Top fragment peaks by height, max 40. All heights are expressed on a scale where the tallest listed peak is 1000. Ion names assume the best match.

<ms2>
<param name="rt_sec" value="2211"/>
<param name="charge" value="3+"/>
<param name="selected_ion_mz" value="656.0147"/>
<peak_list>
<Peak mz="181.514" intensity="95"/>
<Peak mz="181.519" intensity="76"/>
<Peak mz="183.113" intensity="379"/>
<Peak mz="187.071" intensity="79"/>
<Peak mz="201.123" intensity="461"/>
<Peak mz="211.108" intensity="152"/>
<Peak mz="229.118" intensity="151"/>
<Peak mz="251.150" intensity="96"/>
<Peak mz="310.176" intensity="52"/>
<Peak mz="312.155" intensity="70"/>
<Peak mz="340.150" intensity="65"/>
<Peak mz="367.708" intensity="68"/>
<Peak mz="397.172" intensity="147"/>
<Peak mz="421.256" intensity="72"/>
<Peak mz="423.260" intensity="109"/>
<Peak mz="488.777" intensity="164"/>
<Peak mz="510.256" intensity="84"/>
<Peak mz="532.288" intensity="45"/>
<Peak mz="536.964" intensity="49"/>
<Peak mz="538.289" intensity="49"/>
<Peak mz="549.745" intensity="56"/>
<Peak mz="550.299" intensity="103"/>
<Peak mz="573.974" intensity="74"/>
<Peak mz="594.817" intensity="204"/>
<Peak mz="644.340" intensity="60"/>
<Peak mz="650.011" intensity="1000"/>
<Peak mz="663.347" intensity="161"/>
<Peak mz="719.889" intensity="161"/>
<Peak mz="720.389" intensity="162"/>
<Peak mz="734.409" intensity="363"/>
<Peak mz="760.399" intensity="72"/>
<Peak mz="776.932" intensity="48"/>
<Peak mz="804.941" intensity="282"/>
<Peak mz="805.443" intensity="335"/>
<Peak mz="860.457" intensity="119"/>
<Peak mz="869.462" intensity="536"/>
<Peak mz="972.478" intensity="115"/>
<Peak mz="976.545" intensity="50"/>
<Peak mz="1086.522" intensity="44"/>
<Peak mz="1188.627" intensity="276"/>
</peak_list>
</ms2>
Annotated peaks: y2 310.18 | y3 423.26 | y4 538.29 | y6 734.41 | y6++ 367.71 | y8 976.55 | y8++ 488.78 | y10 1188.63 | y10++ 594.82 | y11++ 663.35 | y12++ 719.89 | y14++ 804.94 | y14+++ 536.96 | y15++ 869.46 | b2 229.12 | y15-H2O++ 860.46 | b2-H2O 211.11 | b3-H2O 340.15 | b4-H2O 397.17 | b5-H2O 510.26 | b7-H2O 760.40 | b9-H2O 972.48 | b10-H2O 1086.52 | a2 201.12 | precursor-H2O+++ 650.01 | internal EG 187.07 | internal LH 251.15 | internal PVD 312.16 | internal GLLH 421.26 | y12++ iso1 720.39 | y14++ iso1 805.44
Putative peptide: EVEGLLHPDNKPVDLYK [99%]
Formula: C89H140N22O28 | Precursor error: +0.8 ppm | Explained intensity: 86% | Bonds covered: 10 of 16 | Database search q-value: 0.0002 | Source protein: Cyclic nucleotide-binding domain-containing protein (CHLRE_16g674550v5, A0A2K3CVH6) | Protein positions: 763-779 | Precursor neutral mass: 1965.022 Da | Order not shown by the fragments: E1-V2, G4-L5, P8-D9, N10-K11, P12-V13, Y16-K17

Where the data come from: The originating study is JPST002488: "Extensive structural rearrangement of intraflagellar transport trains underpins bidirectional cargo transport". Sample species: Chlamydomonas reinhardtii. Deciliated cilia cross-linked in situ with 1 mM DSSO, acetone precipitated, reduced, alkylated, digested with trypsin/LysC, C18 desalted, fractionated by Superdex 30 size exclusion chromatography; Orbitrap Eclipse LC-MS with FAIMS at several compensation voltages. Conditions of this sample: strain: CC-4422 (dhc1b-3, mt+); genotype: dhc1b-3 temperature-sensitive dynein-2 heavy chain mutant; material: cilia; treatment: 34 °C for 10 hours, in situ DSSO cross-linking; medium: Tris-acetate-phosphate (TAP); extract: DSSO cross-linked peptides, size exclusion chromatography fraction; fraction: SEC C4. Cleavage enzyme: trypsin. The experiment used Orbitrap Eclipse as its mass spectrometer.